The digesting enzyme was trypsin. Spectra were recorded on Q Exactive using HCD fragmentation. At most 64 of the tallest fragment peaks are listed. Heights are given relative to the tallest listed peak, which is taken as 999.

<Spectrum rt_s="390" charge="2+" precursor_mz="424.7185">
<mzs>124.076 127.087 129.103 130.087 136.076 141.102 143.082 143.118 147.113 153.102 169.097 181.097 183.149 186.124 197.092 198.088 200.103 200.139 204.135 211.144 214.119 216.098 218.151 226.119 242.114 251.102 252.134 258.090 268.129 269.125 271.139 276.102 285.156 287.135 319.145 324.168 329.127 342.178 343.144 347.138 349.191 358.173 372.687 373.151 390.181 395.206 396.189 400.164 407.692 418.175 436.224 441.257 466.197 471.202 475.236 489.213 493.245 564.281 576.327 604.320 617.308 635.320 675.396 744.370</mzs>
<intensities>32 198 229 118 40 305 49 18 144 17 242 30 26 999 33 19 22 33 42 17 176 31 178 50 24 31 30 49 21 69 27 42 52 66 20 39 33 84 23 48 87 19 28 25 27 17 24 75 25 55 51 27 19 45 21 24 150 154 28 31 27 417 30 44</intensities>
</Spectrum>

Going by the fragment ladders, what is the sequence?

The neutral mass of the precursor (m/z 424.7185, 2+) is 847.422 Da.

y series, C-terminal end first, starting from the mass of water plus a proton (19.018):
y1 147.113: +128.095 = K
y2 218.151: +71.038 = A
y3 349.191: +131.040 = M
y4 436.224: +87.033 = S
y5 493.245: +57.021 = G
y6 564.281: +71.036 = A
y7 635.320: +71.039 = A
Remainder from the last y ion to MH+: 213.11 = possibly G + R, or N + V

The b series goes from the N-terminus, and its starting value is a proton (1.007):
b2 214.119: +213.112 = possibly G + R, or N + V
b3 285.156: +71.037 = A

Combined: {213.112}AAGSMAK. These steps give only the mass of each gap.

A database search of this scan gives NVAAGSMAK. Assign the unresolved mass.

NV weighs 213.111, for the gap of 213.112.
Whole peptide: calculated 847.422 Da, measured 847.422.

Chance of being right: 0.99
Peak annotations: 129.103 -> y1-H2O+, 130.087 -> y1-NH3+, 143.082 -> internal AA, 147.113 -> y1+, 186.124 -> a2+, 197.092 -> b2-NH3+, 198.088 -> internal AGS-H2O, 200.103 -> internal AAG, 200.139 -> y2-H2O+, 214.119 -> b2+, 216.098 -> internal AGS, 218.151 -> y2+, 258.090 -> internal GSM-H2O, 268.129 -> b3-NH3+, 276.102 -> internal GSM, 285.156 -> b3+, 287.135 -> internal AAGS, 347.138 -> internal AGSM, 349.191 -> y3+, 395.206 -> b5-H2O+, 396.189 -> b5-NH3+, 436.224 -> y4+, 475.236 -> y5-H2O+, 493.245 -> y5+, 564.281 -> y6+, 617.308 -> y7-H2O+, 635.320 -> y7+